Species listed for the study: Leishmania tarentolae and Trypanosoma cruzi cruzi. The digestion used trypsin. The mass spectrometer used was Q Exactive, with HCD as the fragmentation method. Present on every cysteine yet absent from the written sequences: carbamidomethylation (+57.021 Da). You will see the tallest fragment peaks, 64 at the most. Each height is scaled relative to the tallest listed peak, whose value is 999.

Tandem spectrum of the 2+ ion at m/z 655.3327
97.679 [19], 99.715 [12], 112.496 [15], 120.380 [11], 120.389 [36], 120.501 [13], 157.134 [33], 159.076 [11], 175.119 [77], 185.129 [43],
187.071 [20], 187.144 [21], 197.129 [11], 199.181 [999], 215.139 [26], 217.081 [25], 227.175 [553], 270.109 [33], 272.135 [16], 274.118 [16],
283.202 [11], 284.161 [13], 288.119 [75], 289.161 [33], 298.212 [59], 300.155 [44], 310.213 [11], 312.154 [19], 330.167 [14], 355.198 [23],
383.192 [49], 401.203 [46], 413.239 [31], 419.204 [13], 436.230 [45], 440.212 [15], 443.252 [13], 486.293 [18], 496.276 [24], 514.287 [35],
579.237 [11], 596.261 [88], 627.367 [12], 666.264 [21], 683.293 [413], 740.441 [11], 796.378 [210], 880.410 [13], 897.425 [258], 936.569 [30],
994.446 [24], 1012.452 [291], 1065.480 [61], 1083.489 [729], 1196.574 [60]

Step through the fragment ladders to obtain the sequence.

The precursor m/z of 655.3327 at charge 2+ translates to a neutral mass of 1308.651 Da.

From a start of water plus a proton (19.018), the y ions read from the C-terminal end:
y1 175.119: +156.101 = R
y2 289.161: +114.042 = N
y3 436.230: +147.069 = F
y4 596.261: +160.031 = C(+57.02)
y5 683.293: +87.032 = S
y6 796.378: +113.085 = L/I
y7 897.425: +101.047 = T
y8 1012.452: +115.027 = D
y9 1083.489: +71.037 = A
y10 1196.574: +113.085 = L/I
Whole peptide (MH+) minus the last y ion: 113.08 = L/I

b series, read from the N-terminus, beginning at a proton (1.007):
b2 227.175: +226.168 = perhaps L/I + L/I
b3 298.212: +71.037 = A
b4 413.239: +115.027 = D
b5 514.287: +101.048 = T
b6 627.367: +113.080 = L/I

So the match is LLADTLSCFNR, and its mass works out to 1308.650 Da. The masses do not tell L from I, so that choice is not read from the ladders.

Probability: 99%
Fragment matches:
m/z 157.13: int LA-CO
m/z 159.08: int AD-CO
m/z 175.12: y1
m/z 185.13: int LA
m/z 187.07: int AD
m/z 187.14: int TL-CO
m/z 197.13: int TL-H2O
m/z 199.18: a2
m/z 215.14: int TL
m/z 217.08: int DT
m/z 227.18: b2
m/z 270.11: int ADT-H2O
m/z 272.14: y2-NH3
m/z 288.12: int ADT
m/z 289.16: y2
m/z 298.21: b3
m/z 300.16: int LAD
m/z 312.15: int DTL-H2O
m/z 330.17: int DTL
m/z 401.20: int LADT
m/z 413.24: b4
m/z 419.20: y3-NH3
m/z 436.23: y3
m/z 440.21: y7-H2O²⁺
m/z 486.29: a5
m/z 496.28: b5-H2O
m/z 514.29: b5
m/z 579.24: y4-NH3
m/z 596.26: y4
m/z 627.37: b6
m/z 666.26: y5-NH3
m/z 683.29: y5
m/z 796.38: y6
m/z 897.43: y7
m/z 994.45: y8-H2O
m/z 1012.45: y8
m/z 1065.48: y9-H2O
m/z 1083.49: y9
m/z 1196.57: y10